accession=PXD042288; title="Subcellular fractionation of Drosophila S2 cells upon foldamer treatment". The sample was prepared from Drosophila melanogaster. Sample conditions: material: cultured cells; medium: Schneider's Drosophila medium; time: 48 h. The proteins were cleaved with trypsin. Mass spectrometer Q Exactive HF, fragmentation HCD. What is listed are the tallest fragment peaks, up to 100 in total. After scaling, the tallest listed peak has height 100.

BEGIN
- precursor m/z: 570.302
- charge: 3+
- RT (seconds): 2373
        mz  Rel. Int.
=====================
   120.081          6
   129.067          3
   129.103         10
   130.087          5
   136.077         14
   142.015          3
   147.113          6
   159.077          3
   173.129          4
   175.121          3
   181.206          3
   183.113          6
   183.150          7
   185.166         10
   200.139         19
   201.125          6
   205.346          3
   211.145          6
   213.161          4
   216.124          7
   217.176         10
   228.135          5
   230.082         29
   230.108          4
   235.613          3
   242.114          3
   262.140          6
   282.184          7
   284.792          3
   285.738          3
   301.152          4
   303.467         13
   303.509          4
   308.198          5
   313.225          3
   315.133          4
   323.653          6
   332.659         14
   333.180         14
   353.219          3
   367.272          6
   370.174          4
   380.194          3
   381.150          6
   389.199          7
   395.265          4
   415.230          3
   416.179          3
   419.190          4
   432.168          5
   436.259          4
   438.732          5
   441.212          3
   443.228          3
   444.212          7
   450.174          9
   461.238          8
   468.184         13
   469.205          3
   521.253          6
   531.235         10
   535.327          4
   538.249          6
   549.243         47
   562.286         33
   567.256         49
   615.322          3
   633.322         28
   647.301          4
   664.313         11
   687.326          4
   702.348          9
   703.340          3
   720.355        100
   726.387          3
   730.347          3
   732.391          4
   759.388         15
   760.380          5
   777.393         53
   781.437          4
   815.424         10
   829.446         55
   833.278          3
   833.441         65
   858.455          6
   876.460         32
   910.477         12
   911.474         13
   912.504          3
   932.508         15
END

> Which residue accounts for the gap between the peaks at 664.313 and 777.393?
Observed 113.080, residue mass 113.084, matched to leucine or isoleucine (L/I).

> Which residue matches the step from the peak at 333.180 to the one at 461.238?
The two peaks differ by 128.058; this matches glutamine (Q), residue mass 128.059.

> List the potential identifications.
  ENHSVPIVLSATQADK: near certain

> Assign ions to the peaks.
720.355 y7, 833.441 y8, 777.393 b7, 567.256 b5, 549.243 b5-18, 562.286 y5, 876.460 b8, 633.322 y6, 932.508 y9, 759.388 b7-18, 333.180 y3, 332.659 b6^2, 468.184 b4, 664.313 b6, 815.424 y8-18, 129.103 y1-18, 185.166 internal IV-28, 450.174 b4-18, 702.348 y7-18, 461.238 y4, 389.199 b7^2, 183.150 internal PI-28, 444.212 y4-17, 147.113 y1, 381.150 b3, 323.653 b6-18^2, 262.140 y2, 211.145 internal PI, 201.125 internal LS, 858.455 b8-18, 183.113 internal LS-18, 130.087 y1-17, 438.732 b8^2, 173.129 internal LS-28, 315.133 internal QAD, 213.161 internal IV, 301.152 internal ATQ, 380.194 b7-18^2, 416.179 internal TQAD, 443.228 y4-18, 159.077 internal SA

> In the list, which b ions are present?
b3, b4, b5, b6, b7 and b8.

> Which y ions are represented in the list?
y1, y2, y3, y4, y5, y6, y7, y8 and y9.